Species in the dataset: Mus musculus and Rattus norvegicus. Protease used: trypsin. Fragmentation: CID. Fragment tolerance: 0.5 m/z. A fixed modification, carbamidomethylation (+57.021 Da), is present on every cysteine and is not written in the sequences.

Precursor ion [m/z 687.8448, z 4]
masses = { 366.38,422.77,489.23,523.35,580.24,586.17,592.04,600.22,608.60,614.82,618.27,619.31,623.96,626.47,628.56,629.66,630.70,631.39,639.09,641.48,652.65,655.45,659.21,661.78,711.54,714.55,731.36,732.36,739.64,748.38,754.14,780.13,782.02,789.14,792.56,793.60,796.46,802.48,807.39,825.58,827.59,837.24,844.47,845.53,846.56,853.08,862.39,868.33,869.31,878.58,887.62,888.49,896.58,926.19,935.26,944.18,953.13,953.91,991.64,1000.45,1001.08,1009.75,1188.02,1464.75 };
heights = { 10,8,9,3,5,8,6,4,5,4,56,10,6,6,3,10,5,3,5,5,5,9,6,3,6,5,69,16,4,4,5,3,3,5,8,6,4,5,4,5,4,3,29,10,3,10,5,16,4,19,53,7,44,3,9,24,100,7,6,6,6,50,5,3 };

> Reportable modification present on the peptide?
Yes, it carries oxidation on M12.

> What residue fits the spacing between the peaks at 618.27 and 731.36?
The distance between the peaks is 113.09, which fits the residue mass of leucine or isoleucine (L/I), 113.08.

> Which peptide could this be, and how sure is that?
#1 EAIQPKDDKNTM(ox)TDSTILLEDVQK (99%)

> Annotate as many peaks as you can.
366.38 is y6(2+) | 422.77 is y7(2+) | 489.23 is y4 | 600.22 is y5-H2O | 618.27 is y5 | 619.31 is y5 M+1 | 731.36 is y6 | 732.36 is y6 M+1 | 792.56 is b21(3+) | 802.48 is b14(2+) | 844.47 is y7 | 845.53 is y7 M+1 | 868.33 is b23(3+) or y23-NH3(3+) | 887.62 is b16-H2O(2+) | 896.58 is b16(2+) | 944.18 is b17-H2O(2+) | 953.13 is b17(2+) | 1009.75 is b18(2+) | 1188.02 is b21(2+)

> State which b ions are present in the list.
b14, b16, b17, b18 and b21.

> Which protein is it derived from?
Unconventional myosin-Va (Myo5a, Q99104, Mus musculus), residues 1278 to 1301; it is shared, with other genes numbering 1.